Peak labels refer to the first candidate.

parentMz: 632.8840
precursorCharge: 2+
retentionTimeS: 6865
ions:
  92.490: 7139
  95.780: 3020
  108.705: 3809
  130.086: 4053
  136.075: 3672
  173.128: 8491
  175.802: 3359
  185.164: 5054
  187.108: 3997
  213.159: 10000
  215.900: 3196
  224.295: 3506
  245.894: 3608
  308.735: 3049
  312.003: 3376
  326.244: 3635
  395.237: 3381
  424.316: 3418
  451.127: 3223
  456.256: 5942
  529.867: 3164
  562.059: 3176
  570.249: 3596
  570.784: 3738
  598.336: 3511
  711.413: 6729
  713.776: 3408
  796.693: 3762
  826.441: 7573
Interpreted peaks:
y_4: 456.26
y_6: 598.34
y_7: 711.41
y_8: 826.44
b_2: 213.16
b_3: 326.24
a_2: 185.16
First choice: VLLLDLAAPSPR
Estimated probability: 0.99
Modifications: none
Formula: C58H101N15O16
Monoisotopic mass: 1263.7551 Da
Share of listed intensity explained: 33%
Backbone bonds with an ion: 6 of 11
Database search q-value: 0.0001
Organism: Sparus aurata
Order not fixed by the main ion series: V1-L2, P9-R12

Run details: Biological source: Sparus aurata. Sample details: material: liver; trial: overcrowding; time: 54 days. Cleaved with trypsin. Spectrometer: Q Exactive.